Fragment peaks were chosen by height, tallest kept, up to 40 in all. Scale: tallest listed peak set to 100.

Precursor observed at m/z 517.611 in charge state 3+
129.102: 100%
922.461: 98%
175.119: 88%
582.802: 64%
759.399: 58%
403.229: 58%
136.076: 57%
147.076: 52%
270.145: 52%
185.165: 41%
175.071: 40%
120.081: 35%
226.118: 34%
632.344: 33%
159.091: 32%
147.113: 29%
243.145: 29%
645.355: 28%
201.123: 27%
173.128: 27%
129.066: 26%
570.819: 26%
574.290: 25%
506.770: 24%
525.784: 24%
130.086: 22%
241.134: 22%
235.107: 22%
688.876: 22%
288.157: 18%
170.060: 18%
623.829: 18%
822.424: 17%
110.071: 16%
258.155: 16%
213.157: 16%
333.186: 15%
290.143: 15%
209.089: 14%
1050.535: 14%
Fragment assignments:
175.119  y1
290.143  y2
403.229  y3
645.355  y5
759.399  y6
922.461  y7
525.784  y8^2+
582.802  y9^2+
632.344  y10^2+
688.876  y11^2+
175.071  b2
288.157  b3
574.290  y9-NH3^2+
623.829  y10-NH3^2+
270.145  b3-H2O
147.076  a2
173.128  internal SL-CO
185.165  internal LV-CO
201.123  internal SL
213.157  internal LV
243.145  internal NK
136.076  imm Y
Leading candidate: SSLVNKYNEIIDR (confident)
Modified residues: none; Matched intensity: 65%; Bond coverage: 10 of 12

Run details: The specimen is from Maribacter sp. MAR_2009_72. Conditions of this sample: strain: MAR_2009_72 (DSM 29384); material: cells; medium: HaHa_100V with 0.3 g/L casamino acids; treatment: galactose; dose: 2 g/L; time: harvest at OD600 0.25. Cleaved with trypsin. Fragment spectra were generated by HCD and measured on Q Exactive HF.